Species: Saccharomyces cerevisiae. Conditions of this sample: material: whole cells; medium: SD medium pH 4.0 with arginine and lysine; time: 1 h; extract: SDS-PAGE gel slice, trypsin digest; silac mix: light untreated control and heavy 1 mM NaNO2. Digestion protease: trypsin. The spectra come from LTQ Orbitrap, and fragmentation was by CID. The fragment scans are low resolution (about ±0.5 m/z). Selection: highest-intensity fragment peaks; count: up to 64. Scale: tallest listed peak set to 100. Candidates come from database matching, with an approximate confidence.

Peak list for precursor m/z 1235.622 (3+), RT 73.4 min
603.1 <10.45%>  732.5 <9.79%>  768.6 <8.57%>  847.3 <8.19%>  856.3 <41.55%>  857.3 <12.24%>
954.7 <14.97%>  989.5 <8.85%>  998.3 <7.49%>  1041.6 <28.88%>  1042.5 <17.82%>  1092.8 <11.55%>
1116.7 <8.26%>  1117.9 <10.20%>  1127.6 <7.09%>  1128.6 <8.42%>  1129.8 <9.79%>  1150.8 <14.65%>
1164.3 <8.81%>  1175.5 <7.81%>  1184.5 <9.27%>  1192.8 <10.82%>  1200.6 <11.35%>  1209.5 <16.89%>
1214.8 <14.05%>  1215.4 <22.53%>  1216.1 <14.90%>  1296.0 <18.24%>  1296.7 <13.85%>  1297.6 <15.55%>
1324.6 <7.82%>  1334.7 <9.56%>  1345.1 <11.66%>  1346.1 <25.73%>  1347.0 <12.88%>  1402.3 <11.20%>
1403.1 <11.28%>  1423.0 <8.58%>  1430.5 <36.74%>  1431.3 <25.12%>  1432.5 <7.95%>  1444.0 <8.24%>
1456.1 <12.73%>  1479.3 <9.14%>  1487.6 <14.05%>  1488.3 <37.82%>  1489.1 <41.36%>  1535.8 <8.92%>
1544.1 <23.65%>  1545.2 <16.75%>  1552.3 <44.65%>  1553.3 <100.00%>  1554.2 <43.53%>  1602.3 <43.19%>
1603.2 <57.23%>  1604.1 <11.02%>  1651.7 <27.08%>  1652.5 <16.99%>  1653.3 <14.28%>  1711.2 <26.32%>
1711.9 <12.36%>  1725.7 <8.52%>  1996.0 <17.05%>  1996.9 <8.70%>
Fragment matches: 768.6 is y7, 954.7 is y9, 1041.6 is y10, 1456.1 is y14, 1711.2 is y17, 856.3 is y17^2+, 1127.6 is y22^2+, 1345.1 is y26^2+, 1487.6 is y29^2+, 1552.3 is y30^2+, 732.5 is b6, 1116.7 is b10, 998.3 is b18^2+, 1200.6 is b11-NH3, 1324.6 is b25-NH3^2+, 847.3 is b7 or y17-H2O^2+, 1042.5 is y10 M+1
Likeliest peptide: WAM(ox)VVEN(deam)GIVTYAAKETNPGTDVTVSSVESVLAHL (toss-up); WAM(ox)VVENGIVTYAAKETN(deam)PGTDVTVSSVESVLAHL (long shot)
The site of the modification is ambiguous.
Observed mass: 3703.844 Da